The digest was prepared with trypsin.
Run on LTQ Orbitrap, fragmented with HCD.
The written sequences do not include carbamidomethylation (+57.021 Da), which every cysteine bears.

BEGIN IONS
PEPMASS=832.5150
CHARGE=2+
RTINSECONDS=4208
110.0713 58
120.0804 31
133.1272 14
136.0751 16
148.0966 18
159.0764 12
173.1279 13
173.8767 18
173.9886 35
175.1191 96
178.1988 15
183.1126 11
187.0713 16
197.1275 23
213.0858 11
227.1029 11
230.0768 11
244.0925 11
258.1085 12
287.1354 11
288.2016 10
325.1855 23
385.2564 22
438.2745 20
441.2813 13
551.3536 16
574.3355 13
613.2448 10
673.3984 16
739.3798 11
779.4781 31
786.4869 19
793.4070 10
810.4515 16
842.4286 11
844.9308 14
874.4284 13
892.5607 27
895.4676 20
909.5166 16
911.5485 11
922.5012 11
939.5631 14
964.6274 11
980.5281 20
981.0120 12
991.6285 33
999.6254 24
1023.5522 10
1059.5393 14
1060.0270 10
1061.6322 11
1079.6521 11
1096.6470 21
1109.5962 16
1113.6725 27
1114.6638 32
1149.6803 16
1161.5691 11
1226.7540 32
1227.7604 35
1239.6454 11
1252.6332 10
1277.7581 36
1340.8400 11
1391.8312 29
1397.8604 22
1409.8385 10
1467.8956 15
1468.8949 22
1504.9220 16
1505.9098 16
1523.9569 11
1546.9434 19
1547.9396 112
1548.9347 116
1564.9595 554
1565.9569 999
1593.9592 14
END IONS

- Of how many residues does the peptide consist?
  Number of residues: 16.

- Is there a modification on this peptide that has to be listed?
  Yes, list dimethylation on the N-terminus and dimethylation on K9.

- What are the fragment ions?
  y1	175.1191
y2	288.2016
y5	574.3355
y6	673.3984
y7	786.4869
y9	999.6254
y10	1113.6725
y11	1226.7540
y14	1467.8956
y15	1564.9595
b2	197.1275
b4	325.1855
b5	438.2745
b6	551.3536
b10	991.6285
y10-NH3	1096.6470
y15-H2O	1546.9434
y15-NH3	1547.9396
SAQ internal	287.1354
LNGK[+28.0313] internal	441.2813
y11 isotope	1227.7604
y14 isotope	1468.8949
y15-NH3 isotope	1548.9347
y15 isotope	1565.9569

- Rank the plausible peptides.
  [+28.0313]-APAGILNGK[+28.0313]LVSAQIR (prob. 0.90)

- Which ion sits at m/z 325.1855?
  m/z 325.1855 is b4: the first 4 residues (APAG), charge 1+.

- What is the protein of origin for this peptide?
  C-1-tetrahydrofolate synthase, cytoplasmic (Mthfd1, Q922D8), residues 2 to 17.

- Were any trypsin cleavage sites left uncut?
  None were missed.

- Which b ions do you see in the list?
  b2, b4, b5, b6 and b10.